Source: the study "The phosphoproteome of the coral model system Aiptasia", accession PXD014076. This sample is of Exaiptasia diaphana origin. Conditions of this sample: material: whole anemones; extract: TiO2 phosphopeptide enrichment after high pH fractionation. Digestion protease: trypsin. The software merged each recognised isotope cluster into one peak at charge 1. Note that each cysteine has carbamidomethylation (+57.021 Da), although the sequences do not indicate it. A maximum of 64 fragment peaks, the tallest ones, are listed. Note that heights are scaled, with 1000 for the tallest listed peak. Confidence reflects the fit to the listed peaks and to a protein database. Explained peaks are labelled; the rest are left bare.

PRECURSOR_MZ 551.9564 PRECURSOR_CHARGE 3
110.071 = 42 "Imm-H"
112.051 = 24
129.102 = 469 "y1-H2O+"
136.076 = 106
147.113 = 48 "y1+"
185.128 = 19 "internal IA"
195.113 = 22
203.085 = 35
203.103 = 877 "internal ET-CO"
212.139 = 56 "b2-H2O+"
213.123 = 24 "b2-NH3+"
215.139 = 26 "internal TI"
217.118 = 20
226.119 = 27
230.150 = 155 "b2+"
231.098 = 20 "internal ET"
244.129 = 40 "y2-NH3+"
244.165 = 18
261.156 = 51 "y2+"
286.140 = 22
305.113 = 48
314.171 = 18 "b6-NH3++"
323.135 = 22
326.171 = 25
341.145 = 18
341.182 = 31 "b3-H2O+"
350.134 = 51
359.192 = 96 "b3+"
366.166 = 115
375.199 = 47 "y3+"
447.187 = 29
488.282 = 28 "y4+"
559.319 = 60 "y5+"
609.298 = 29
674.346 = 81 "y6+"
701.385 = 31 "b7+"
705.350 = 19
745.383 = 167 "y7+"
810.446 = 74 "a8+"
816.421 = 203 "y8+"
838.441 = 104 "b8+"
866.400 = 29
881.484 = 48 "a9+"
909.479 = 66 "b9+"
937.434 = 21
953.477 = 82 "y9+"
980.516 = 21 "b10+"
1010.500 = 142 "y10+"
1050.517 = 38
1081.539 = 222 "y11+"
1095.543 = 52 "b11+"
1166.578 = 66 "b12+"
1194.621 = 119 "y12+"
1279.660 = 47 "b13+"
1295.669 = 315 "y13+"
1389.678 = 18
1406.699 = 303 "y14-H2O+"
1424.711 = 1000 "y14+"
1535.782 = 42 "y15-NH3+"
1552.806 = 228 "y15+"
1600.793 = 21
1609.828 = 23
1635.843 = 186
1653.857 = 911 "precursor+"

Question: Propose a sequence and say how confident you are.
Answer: TKETIAGHAADALNNK, probability 0.99

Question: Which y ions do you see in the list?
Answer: y1, y2, y3, y4, y5, y6, y7, y8, y9, y10, y11, y12, y13, y14 and y15.

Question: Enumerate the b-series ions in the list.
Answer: b2, b3, b7, b8, b9, b10, b11, b12 and b13.

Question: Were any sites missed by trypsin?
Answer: Missed cleavage count: 1; located after K2.

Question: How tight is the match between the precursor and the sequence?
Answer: The calculated m/z is 551.9567, so the error is -0.5 ppm.